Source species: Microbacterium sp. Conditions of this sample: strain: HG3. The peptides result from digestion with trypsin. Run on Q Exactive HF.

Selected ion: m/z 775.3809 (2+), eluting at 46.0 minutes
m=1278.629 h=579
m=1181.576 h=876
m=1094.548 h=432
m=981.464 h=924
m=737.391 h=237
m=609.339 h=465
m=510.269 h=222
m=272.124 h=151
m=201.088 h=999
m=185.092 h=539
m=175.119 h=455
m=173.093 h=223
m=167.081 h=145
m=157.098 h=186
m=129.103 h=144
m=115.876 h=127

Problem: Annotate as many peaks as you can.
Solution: y1 = 175.119 | y4 = 510.269 | y5 = 609.339 | y6 = 737.391 | y8 = 981.464 | y9 = 1094.548 | y10 = 1181.576 | y11 = 1278.629 | b2 = 201.088 | b3 = 272.124 | a2 = 173.093 | PS-CO internal = 157.098 | PS-H2O internal = 167.081 | PS internal = 185.092

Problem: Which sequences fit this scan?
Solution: AEAPSIDEQVTAYR
Assignment confidence: 0.99
Alternative assignments: none in contention

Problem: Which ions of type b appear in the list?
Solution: b2 and b3.

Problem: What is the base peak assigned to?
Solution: mz=201.088; ion=b2; description=the first 2 residues (AE), charge 1+

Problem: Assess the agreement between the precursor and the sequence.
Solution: Taking 775.3783 as the calculated m/z, the error equals +3.4 ppm.

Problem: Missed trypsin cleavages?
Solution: The peptide contains none.